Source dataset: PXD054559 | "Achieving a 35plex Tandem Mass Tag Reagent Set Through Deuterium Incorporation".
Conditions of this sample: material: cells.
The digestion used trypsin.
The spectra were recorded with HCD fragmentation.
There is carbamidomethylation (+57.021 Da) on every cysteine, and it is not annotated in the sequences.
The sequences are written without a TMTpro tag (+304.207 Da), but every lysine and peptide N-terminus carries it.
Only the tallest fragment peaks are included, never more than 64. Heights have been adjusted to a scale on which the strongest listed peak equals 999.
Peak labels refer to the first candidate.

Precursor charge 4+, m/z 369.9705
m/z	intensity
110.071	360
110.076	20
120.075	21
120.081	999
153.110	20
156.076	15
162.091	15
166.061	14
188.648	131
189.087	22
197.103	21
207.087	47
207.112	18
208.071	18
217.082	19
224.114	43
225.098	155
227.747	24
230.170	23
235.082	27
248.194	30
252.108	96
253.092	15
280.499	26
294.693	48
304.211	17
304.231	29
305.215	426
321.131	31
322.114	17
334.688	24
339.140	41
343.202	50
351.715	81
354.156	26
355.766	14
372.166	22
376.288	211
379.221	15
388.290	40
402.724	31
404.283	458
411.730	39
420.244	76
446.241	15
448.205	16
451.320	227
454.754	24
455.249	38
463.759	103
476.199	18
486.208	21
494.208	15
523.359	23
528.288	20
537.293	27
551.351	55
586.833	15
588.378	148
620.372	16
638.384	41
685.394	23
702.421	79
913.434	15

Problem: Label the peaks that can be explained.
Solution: y(1) (451.32), y(2) (588.38), y(2)++ (294.69), y(3) (702.42), y(3)++ (351.72), y(4)++ (420.24), y(4)+++ (280.50), y(5)++ (463.76), y(6)++ (537.29), b(1) (404.28), b(2) (551.35), b(3) (638.38), y(3)-NH3 (685.39), y(3)-NH3++ (343.20), y(4)-NH3++ (411.73), y(5)-H2O++ (454.75), y(5)-NH3++ (455.25), y(6)-H2O++ (528.29), b(3)-H2O (620.37), b(4)-H2O++ (379.22), a(1) (376.29), a(2) (523.36), SH-CO internal (197.10), SH-H2O internal (207.09), HN-CO internal (224.11), SH internal (225.10), HN internal (252.11), SHN-H2O internal (321.13), SHN internal (339.14), FSH-H2O internal (354.16), FSH internal (372.17), SHNH internal (476.20), FSHN internal (486.21), H immonium (110.07), F immonium (120.08), intact tag (305.22)

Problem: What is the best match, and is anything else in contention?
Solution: VFSHNHK, 0.99

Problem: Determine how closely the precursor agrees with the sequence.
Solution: The theoretical value, m/z 369.9696, yields a relative error of +2.3 ppm.

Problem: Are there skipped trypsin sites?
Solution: None.